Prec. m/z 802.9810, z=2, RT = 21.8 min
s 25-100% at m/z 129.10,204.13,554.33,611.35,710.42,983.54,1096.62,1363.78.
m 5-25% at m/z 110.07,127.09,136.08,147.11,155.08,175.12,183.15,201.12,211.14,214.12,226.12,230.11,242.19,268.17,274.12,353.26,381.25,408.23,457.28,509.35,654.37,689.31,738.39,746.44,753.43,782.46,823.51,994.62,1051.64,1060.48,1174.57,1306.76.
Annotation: 147.11 [y1 +K], 204.13 [y2 +G], 457.28 [y5 +PGV], 554.33 [y6 +P], 611.35 [y7 +G], 710.42 [y8 +V], 823.51 [y9 +L], 983.54 [y10 +C(cam)], 1096.62 [y11 +L], 1306.76 [y13 +PI], 1363.78 [y14 +G], 746.44 [y15++ +K], 242.19 [b2 +LK], 509.35 [b5 +GPI], 782.46 [b7 +LC(cam)], 994.62 [b9 +LV], 1051.64 [b10 +G], 129.10 [y1-H2O], 127.09 [int GP-CO], 155.08 [int GP], 183.15 [int PI-CO], 211.14 [int PI], 214.12 [int GVG], 268.17 [int GPI], 274.12 [int LC(cam)], 381.25 [int GPIL], 408.23 [int PPGVG]
Rank 1: LKGPILC(cam)LVGPPGVGK - very high, 99%
Calculated mass: 1603.9484 Da | Precursor error: -0.6 ppm | Cleavages seen: 12 of 15 | Source protein: Lon protease (lon, Q9KQS8) | Organism: Vibrio cholerae | Neutral mass: 1603.947 Da | Order not shown by the fragments: P4-I5, P12-V14

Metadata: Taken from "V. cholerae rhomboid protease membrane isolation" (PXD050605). Sample from Vibrio cholerae O1 biovar El Tor str. N16961. Proteolysis: trypsin. MS instrument: Orbitrap Fusion Lumos.